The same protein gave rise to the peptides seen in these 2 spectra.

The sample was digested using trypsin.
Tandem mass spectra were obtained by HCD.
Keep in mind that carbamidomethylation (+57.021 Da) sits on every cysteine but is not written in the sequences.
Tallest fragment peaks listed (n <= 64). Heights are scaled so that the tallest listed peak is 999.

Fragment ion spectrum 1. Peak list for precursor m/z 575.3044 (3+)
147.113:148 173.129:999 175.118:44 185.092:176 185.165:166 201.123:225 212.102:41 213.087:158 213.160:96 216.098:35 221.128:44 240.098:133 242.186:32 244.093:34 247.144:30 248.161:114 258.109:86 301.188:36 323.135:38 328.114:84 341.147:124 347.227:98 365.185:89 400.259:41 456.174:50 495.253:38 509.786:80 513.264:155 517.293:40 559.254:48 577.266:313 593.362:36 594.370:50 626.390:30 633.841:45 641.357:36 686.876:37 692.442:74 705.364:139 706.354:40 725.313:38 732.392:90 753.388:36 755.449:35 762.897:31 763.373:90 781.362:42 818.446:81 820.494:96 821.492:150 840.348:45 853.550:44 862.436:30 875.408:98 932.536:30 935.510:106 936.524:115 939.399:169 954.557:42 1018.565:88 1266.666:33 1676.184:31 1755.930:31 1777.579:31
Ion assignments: 147.113 -> y1; 173.129 -> a2; 201.123 -> b2; 301.188 -> y3-CH4SO; 365.185 -> y3; 509.786 -> y9++; 513.264 -> y5-CH4SO; 577.266 -> y5; 633.841 -> y11++; 705.364 -> y6; 706.354 -> b6; 753.388 -> y13-H2O++; 818.446 -> y7; 954.557 -> y9-CH4SO; 1018.565 -> y9; 1266.666 -> y11
Proposed peptide: SIEQTFSIIKPN[Deamidated]AM[Oxidation]K, secure, 98%

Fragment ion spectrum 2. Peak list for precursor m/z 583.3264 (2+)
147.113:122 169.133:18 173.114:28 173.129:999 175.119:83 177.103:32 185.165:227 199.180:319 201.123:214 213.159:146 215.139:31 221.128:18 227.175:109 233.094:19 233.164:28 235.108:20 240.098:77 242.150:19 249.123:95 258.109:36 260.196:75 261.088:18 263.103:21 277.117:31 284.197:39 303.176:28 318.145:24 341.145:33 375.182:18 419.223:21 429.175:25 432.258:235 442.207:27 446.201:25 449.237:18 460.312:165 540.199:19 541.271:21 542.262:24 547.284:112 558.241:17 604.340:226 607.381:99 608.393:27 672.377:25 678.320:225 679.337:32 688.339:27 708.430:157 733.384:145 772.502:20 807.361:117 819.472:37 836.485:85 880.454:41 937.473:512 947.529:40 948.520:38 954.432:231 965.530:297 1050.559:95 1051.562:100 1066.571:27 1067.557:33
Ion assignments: 147.113 -> y1; 173.129 -> a2; 201.123 -> b2; 260.196 -> y2; 449.237 -> int(TFSI); 460.312 -> y4; 607.381 -> y5; 708.430 -> y6; 836.485 -> y7; 965.530 -> y8
Proposed peptide: SIEQTFSIIK, secure, 99%

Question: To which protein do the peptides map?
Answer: Nucleoside diphosphate kinase (ndk, Q6MGU4, Bdellovibrio bacteriovorus).

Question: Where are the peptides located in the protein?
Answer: SIEQTFSIIK (2-11), SIEQTFSIIKPNAMK (2-16).

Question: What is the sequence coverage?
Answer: Coverage 11% (15/141 residues).